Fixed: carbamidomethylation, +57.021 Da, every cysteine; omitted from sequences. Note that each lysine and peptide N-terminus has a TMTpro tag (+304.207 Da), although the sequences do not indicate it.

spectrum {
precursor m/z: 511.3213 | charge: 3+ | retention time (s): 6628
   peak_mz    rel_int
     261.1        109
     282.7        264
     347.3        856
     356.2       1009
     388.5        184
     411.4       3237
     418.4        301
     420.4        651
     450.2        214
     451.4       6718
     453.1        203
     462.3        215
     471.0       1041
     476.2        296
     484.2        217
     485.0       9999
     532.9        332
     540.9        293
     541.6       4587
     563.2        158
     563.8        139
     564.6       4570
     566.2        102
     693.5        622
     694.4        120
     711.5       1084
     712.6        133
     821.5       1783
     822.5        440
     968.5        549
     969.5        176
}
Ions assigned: 282.7 [y2++], 347.3 [b3++ or y3-H2O++], 356.2 [y3++], 411.4 [b4++], 418.4 [b1], 420.4 [y4++], 451.4 [y1], 541.6 [b6++], 564.6 [y2], 711.5 [y3], 712.6 [y3 iso1], 821.5 [b4], 822.5 [b4 iso1], 968.5 [b5], 969.5 [b5 iso1]
Likeliest peptide: LFQQFLK
Confidence in the match: 0.99
Modifications: only the fixed ones
Elemental formula: C62[13C]14H120N12[15N]4O16
Theoretical neutral mass: 1530.9419 Da
Mass error: +0.1 ppm
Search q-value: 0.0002
Protein match: Rhodopsin kinase GRK1 (Grk1, Q9WVL4)
Location: 71-77
Precursor neutral mass: 1530.942 Da
Order not fixed by the main ion series: F2-Q3

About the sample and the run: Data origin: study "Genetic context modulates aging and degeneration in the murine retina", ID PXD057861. Organism(s): Mus musculus. Digestion was done with trypsin. Spectra were acquired by CID fragmentation; the instrument was Orbitrap Eclipse. The fragment scans are low resolution (about ±0.5 m/z).